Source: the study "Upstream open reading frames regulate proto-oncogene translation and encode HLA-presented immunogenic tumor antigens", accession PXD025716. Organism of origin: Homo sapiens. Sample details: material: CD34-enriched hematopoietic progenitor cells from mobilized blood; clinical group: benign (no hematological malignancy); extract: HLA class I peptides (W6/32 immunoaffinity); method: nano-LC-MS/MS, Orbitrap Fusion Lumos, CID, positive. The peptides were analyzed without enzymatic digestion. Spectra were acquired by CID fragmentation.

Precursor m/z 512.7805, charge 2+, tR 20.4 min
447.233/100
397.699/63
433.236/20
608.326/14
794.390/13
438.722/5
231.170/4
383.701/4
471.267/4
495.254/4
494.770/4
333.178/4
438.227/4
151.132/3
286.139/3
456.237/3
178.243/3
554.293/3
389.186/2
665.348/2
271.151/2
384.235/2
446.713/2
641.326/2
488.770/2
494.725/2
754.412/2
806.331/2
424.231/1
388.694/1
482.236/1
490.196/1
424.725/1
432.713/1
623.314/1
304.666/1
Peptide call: NRISHGEVL (99%)
PTMs: none
Formula: C43H73N15O14
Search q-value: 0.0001
Protein's organism: Homo sapiens
Order not fixed by the main ion series: N1-R2
Ion assignments: y2 231.170; b2 271.151; GEV internal 286.139; b5^2 304.666; b6^2 333.178; b3 384.235; b7-H2O^2 388.694; b7-NH3^2 389.186; b7^2 397.699; b8-H2O^2 438.227; b8-NH3^2 438.722; b8^2 447.233; b4 471.267; y5 554.293; b5 608.326; y6-H2O 623.314; y6 641.326; b6 665.348; y7 754.412; b7 794.390